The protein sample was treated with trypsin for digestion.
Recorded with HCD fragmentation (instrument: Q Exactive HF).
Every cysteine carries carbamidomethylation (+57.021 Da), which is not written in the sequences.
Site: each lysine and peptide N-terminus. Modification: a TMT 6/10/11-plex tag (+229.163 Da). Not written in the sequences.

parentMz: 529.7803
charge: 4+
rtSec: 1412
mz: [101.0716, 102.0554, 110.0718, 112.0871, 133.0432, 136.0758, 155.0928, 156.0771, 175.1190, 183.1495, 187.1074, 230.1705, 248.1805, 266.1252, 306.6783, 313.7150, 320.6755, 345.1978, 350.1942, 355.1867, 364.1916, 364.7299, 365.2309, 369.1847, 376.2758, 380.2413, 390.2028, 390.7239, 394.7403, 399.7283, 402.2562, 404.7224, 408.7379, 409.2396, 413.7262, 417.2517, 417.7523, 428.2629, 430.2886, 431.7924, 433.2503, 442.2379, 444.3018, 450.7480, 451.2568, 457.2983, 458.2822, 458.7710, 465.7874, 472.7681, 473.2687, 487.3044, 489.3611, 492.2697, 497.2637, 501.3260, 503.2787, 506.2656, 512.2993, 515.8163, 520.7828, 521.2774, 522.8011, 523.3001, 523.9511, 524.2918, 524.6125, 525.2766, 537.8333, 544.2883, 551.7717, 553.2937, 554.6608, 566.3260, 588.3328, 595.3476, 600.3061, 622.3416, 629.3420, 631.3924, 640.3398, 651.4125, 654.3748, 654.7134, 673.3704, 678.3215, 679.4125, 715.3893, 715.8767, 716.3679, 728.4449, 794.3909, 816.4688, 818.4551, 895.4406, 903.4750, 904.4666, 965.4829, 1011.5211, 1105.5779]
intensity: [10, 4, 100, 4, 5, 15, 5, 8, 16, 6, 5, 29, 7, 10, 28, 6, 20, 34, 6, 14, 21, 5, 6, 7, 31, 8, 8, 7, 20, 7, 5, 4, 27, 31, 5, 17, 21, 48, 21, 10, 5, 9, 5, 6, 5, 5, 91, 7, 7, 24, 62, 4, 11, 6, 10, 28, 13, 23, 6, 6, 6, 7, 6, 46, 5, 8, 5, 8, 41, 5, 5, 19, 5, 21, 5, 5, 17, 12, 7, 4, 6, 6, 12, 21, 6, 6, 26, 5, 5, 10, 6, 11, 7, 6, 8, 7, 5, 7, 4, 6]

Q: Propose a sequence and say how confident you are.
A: CLHSVGQPLTGHGDPVGR
Confidence: almost certain

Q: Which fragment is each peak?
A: 101.07 = immonium Q | 110.07 = immonium H | 112.09 = immonium R-17 | 133.04 = immonium C(cam) | 175.12 = y1 | 230.17 = cleaved tag | 320.68 = b3^2+ | 355.19 = b4-18^2+ | 364.19 = b4^2+ | 369.18 = y7^2+ | 390.20 = b1 | 404.72 = b5-18^2+ | 413.73 = b5^2+ | 428.26 = y4 | 442.24 = b6^2+ | 497.26 = b7-18^2+ | 503.28 = b2 | 506.27 = b7^2+ | 525.28 = b13^3+ | 544.29 = y11-18^2+ | 553.29 = y11^2+ | 600.31 = y6 | 622.34 = b3-18 | 640.34 = b3 | 794.39 = y8 | 895.44 = y9 | 1011.52 = b7 | 1105.58 = y11

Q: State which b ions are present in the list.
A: b1, b2, b3, b4, b5, b6, b7 and b13.

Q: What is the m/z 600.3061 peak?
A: The annotation at m/z 600.3061 is y6, which stands for the last 6 residues (GDPVGR), charge 1+.